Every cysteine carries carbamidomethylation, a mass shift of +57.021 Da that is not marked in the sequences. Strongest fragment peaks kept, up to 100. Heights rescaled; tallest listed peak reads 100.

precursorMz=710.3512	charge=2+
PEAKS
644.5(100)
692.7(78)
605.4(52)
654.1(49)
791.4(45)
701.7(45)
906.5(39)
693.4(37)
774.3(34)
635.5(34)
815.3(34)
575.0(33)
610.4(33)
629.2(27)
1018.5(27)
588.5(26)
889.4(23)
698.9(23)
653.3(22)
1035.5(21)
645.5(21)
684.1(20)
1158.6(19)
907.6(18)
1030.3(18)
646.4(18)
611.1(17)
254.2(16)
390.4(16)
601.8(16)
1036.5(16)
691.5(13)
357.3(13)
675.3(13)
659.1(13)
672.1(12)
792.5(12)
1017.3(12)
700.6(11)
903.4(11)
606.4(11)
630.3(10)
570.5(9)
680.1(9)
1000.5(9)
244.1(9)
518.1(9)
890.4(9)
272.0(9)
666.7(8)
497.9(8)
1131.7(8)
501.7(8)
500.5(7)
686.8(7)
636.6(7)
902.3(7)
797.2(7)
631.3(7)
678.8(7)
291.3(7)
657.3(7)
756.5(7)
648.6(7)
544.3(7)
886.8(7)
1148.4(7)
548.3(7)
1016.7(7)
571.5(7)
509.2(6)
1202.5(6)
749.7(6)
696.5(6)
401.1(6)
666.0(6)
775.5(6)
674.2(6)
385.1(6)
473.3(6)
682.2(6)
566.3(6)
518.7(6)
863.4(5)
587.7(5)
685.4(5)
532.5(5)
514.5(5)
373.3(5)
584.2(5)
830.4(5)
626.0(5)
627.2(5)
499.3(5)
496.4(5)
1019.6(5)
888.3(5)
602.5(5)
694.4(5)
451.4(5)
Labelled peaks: 390.4 -> y_3+ +KEN, 518.1 -> y_4+ +K, 605.4 -> y_5+ +S, 791.4 -> y_7+ +AD, 906.5 -> y_8+ +D, 1035.5 -> y_9+ +E, 575.0 -> y_10++ +L, 610.4 -> y_11++ +A, 654.1 -> y_12++ +S, 272.0 -> b_3+ +LSA, 385.1 -> b_4+ +L, 629.2 -> b_6+ +ED, 815.3 -> b_8+ +AD, 902.3 -> b_9+ +S, 1030.3 -> b_10+ +K, 1158.6 -> b_11+ +K, 644.5 -> b_12++ +E, 889.4 -> y_8-NH3+, 1017.3 -> y_9-H2O+, 1018.5 -> y_9-NH3+, 1202.5 -> y_11-NH3+, 254.2 -> b_3-H2O+, 496.4 -> b_5-H2O+, 682.2 -> b_7-H2O+, 357.3 -> a_4+, 244.1 -> a_3+ or y_2-H2O+, 701.7 -> prec-H2O++, 606.4 -> y_5+ M+1, 630.3 -> b_6+ M+1, 792.5 -> y_7+ M+1, 890.4 -> y_8-NH3+ M+1, 907.6 -> y_8+ M+1, 1019.6 -> y_9-NH3+ M+1, 1036.5 -> y_9+ M+1
Likeliest peptide: LSALEDADSKKEN (firm, 99%)
PTMs: none
Molecular formula: C58H98N16O25
Monoisotopic mass: 1418.6889 Da
Share of listed intensity explained: 51%
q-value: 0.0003

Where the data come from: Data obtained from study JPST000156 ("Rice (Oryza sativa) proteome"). Sample origin: Oryza sativa. Recorded for this sample: material: undifferentiated cultured cells; extract: tryptic digest. Protease for the digest: trypsin. The instrument was LTQ Orbitrap. Expect fragment mass errors of up to 0.5 m/z.